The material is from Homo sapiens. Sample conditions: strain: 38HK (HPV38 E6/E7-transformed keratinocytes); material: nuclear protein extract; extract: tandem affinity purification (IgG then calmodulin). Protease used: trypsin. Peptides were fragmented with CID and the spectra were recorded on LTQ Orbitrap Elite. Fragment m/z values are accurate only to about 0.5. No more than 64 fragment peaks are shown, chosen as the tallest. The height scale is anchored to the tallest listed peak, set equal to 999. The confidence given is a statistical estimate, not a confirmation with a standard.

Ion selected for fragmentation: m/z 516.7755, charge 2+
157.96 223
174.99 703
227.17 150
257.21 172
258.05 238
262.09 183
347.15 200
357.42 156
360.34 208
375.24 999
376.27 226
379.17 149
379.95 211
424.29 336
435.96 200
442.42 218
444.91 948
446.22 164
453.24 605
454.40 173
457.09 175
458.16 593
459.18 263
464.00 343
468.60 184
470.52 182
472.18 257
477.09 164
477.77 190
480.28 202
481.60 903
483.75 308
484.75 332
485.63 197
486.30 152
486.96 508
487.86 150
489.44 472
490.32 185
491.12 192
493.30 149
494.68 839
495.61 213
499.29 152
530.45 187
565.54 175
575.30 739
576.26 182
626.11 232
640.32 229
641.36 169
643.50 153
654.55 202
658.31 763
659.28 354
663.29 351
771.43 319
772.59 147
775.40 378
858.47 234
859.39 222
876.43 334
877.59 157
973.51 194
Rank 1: RTAEAELSR [almost certain, 99%]
Formula: C41H73N15O16
Calculated monoisotopic mass: 1031.5360 Da
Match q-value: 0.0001
Source protein: Golgin subfamily A member 3 (GOLGA3, Q08378)
Protein positions: 895-903
Organism: Homo sapiens
Identified fragments:
ion	m/z
y1	174.99
b2	258.05
y2	262.09
y3	375.24
y3 13C	376.27
b4	458.16
y4-H2O	486.30
y5	575.30
y5 13C	576.26
b6-H2O	640.32
b6	658.31
b6 13C	659.28
b7	771.43
b7 13C	772.59
y7	775.40
b8	858.47
y8	876.43
y8 13C	877.59